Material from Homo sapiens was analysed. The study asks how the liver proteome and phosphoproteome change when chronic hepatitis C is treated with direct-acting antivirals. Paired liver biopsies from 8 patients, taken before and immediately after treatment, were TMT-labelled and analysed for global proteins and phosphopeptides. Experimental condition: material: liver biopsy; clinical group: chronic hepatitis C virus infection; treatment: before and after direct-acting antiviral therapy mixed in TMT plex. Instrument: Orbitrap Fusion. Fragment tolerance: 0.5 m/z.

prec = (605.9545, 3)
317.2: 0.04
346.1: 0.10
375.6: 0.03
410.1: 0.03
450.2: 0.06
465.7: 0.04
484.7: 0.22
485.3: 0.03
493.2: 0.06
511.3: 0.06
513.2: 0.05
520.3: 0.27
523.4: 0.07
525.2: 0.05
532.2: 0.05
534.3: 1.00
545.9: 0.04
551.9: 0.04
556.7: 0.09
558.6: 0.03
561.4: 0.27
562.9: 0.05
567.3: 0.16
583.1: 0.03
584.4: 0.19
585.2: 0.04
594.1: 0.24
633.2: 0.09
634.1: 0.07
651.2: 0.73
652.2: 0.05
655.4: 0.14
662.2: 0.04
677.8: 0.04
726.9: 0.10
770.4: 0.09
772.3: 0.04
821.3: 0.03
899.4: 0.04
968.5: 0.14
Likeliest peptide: (tmt)-GILAADES(ph)VGTM(ox)GNR - high, 99%
Modifications: a TMT 6/10/11-plex tag on the N-terminus, phosphorylation on S8 and oxidation on M12
Backbone bonds with an ion: 11 of 14
Source protein: Fructose-bisphosphate aldolase B (ALDOB, P05062)
Position in protein: 29-43
Observed mass: 1814.842 Da
Peak annotations:
651.2 → y(6)
594.1 → y(5)
484.7 → b(8)-98(2+)
584.4 → b(4)
655.4 → b(5)
968.5 → b(8)-98
726.9 → b(12)-18(2+)
346.1 → y(3)
770.4 → b(6)
633.2 → y(6)-18
493.2 → y(4)
513.2 → b(3)
562.9 → b(10)-98(2+)
532.2 → y(10)-98(2+)
899.4 → b(7)
662.2 → b(11)(2+)
772.3 → b(14)-98(2+)
485.3 → a(3)
410.1 → y(8)-98(2+)
821.3 → b(14)(2+)
583.1 → b(9)(2+)
375.6 → y(7)(2+)